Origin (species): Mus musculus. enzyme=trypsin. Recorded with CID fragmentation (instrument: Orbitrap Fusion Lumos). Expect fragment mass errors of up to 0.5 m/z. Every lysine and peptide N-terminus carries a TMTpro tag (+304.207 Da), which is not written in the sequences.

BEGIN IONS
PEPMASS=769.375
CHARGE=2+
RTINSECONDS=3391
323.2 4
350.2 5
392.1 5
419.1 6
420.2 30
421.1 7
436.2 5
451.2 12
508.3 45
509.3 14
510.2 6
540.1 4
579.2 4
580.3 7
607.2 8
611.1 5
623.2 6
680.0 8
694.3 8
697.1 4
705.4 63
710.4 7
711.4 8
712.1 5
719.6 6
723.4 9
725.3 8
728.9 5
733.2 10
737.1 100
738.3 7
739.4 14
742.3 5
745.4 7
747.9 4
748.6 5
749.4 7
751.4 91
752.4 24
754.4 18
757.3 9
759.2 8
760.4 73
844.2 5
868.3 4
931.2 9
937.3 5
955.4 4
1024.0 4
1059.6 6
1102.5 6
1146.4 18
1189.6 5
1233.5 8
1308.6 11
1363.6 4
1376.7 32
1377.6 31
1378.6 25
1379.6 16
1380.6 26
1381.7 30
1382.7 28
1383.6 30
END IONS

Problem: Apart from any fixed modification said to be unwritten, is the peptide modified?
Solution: Negative.

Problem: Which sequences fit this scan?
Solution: SSGASSSSFSSSR, probability 99%

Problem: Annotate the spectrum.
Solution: 760.4 = parent-H2O^2+, 508.3 = a3, 1146.4 = y12, 451.2 = a2, 757.3 = y7, 931.2 = y9, 694.3 = b5, 607.2 = b4, 1102.5 = b9, 419.1 = y4-NH3, 392.1 = b1, 844.2 = y8, 937.3 = b8-H2O, 1189.6 = b10, 436.2 = y4, 1363.6 = b12, 579.2 = a4, 868.3 = b7, 955.4 = b8